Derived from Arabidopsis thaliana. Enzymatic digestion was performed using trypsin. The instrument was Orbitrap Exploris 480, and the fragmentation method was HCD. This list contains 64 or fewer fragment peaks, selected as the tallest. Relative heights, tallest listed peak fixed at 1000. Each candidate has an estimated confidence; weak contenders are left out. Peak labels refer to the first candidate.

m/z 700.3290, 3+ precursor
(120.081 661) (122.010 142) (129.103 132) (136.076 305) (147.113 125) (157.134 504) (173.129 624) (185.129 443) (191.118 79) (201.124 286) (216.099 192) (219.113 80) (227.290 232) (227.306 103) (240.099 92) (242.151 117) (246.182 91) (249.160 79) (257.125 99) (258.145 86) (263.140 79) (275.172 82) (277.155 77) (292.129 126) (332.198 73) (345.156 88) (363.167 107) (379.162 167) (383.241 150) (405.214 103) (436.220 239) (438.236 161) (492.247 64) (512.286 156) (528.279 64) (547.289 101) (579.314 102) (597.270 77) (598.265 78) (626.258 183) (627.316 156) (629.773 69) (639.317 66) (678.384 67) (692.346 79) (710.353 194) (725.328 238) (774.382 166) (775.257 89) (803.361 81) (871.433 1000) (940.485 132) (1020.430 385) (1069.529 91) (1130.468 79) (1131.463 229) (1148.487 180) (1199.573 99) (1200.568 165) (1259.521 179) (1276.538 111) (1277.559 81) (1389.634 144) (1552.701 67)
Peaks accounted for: y1 +K at 147.113; y2 +V at 246.182; y3 +H at 383.241; y4 +E at 512.286; y5 +D at 627.316; y6 +F at 774.382; y7 +P at 871.433; y7^2 at 436.220; y8 +C[+45.9877] at 1020.430; y9 +Q at 1148.487; y10 +Q at 1276.538; y11 +L at 1389.634; y12 +Y at 1552.701; b2 +IA at 185.129; b3 +F at 332.198; b5 +SQ at 547.289; b6 +Y at 710.353; y1-H2O at 129.103; y9-NH3 at 1131.463; y10-NH3 at 1259.521; y10-H2O^2 at 629.773; b6-H2O at 692.346; a2 at 157.134; AF-CO internal at 191.118; SQ internal at 216.099; AF internal at 219.113; LQ internal at 242.151; YL-CO internal at 249.160; QQ internal at 257.125; YL internal at 277.155; QY internal at 292.129; FSQ-H2O internal at 345.156; FSQ internal at 363.167; SQY internal at 379.162; QYL internal at 405.214; SQYL internal at 492.247; PFDEH internal at 626.258; PFDEHV internal at 725.328; imm(F) at 120.081; imm(Y) at 136.076
Match: IAFSQYLQQC[+45.9877]PFDEHVK (confidence 0.99)
Molecular formula: C95H139N23O27S2 | Monoisotopic mass: 2097.9652 Da | Source protein: Albumin (ALB, P02769) | Specificity: one end was not made by the enzyme | Order not fixed by the main ion series: I1-A2, S4-Q5